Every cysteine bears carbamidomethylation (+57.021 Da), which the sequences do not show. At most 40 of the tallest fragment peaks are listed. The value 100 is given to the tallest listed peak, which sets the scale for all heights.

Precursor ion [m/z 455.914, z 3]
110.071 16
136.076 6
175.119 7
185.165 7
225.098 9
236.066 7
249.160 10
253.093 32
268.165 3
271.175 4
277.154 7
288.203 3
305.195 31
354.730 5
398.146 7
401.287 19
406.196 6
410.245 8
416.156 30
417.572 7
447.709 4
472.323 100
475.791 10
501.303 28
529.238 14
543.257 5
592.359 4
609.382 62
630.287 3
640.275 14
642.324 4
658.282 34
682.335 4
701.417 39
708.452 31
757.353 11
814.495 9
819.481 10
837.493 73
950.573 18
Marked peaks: 175.119 is y1 +R | 288.203 is y2 +L | 401.287 is y3 +L | 472.323 is y4 +A | 609.382 is y5 +H | 305.195 is y5^2+ | 708.452 is y6 +V | 354.730 is y6^2+ | 837.493 is y7 +E | 950.573 is y8 +L | 475.791 is y8^2+ | 417.572 is y10^3+ +HY | 253.093 is b2 +DH | 416.156 is b3 +Y | 529.238 is b4 +L | 658.282 is b5 +E | 757.353 is b6 +V | 447.709 is b7^2+ +H | 271.175 is y2-NH3 | 592.359 is y5-NH3 | 819.481 is y7-H2O | 410.245 is y7-H2O^2+ | 398.146 is b3-H2O | 640.275 is b5-H2O | 225.098 is a2 | 630.287 is a5 | 249.160 is int(YL-CO) | 277.154 is int(YL) | 406.196 is int(YLE) | 543.257 is int(HYLE) | 110.071 is imm. H | 136.076 is imm. Y
Suggested sequence: DHYLEVHALLR, secure
Mods: none
Intensity explained: 86%
From protein: GST N-terminal domain-containing protein (PPAR00522_LOCUS17437, A0A7S0VEM9)
Protein positions: 250-260
Neutral mass: 1364.720 Da

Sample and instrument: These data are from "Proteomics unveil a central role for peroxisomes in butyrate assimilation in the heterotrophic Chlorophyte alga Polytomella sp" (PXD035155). The biological material was derived from Polytomella sp. SAG 198.80. The sample: strain: SAG 198.80; material: cells; medium: HBP medium with butyrate (1 gC/L); time: exponential growth phase. Proteins were proteolysed with trypsin. Spectrometer: Q Exactive HF.